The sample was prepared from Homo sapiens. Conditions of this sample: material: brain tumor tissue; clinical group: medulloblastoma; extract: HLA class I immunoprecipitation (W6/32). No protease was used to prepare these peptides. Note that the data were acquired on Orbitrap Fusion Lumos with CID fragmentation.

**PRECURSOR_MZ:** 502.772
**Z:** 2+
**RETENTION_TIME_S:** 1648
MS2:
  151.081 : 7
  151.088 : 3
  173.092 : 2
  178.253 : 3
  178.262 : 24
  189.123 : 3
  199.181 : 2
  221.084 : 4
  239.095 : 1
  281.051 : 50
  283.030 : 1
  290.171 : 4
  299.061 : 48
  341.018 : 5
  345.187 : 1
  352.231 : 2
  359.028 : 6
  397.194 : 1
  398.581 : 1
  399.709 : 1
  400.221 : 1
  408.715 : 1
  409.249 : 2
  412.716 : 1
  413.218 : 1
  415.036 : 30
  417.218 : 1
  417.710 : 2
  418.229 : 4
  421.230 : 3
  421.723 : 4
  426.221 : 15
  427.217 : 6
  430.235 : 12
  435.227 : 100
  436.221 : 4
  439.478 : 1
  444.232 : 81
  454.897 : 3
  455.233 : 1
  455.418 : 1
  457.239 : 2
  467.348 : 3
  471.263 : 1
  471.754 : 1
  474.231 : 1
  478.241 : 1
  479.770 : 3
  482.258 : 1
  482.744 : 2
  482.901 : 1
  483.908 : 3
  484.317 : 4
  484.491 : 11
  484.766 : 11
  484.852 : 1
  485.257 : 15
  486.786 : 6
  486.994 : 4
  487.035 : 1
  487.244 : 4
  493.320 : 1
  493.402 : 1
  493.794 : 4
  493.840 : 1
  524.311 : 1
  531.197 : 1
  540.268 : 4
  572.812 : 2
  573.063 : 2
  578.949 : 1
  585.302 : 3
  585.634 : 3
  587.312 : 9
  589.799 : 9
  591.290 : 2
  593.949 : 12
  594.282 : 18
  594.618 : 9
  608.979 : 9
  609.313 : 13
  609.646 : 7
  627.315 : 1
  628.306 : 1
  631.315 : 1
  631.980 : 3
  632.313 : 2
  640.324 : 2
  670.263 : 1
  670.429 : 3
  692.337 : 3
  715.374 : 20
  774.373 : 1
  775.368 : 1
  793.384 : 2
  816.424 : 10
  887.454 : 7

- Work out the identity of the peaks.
  189.123 (y2), 290.171 (y3), 418.229 (y4), 345.187 (b3), 474.231 (b4), 587.312 (b5), 715.374 (b6), 816.424 (b7), 408.715 (b7^2+), 887.454 (b8), 444.232 (b8^2+), 400.221 (y4-18), 399.709 (b7-18^2+), 435.227 (b8-18^2+)

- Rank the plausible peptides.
  TSREIQTAV, 99%

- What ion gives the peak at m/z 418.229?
  Ion: y4. m/z: 418.229. Corresponds to the last 4 residues (QTAV), charge 1+.

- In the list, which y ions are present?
  y2, y3 and y4.

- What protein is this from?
  Histone H2B type 1-D (H2BC5, P58876), residues 91 to 99 (not unique: other genes encoding it, 12).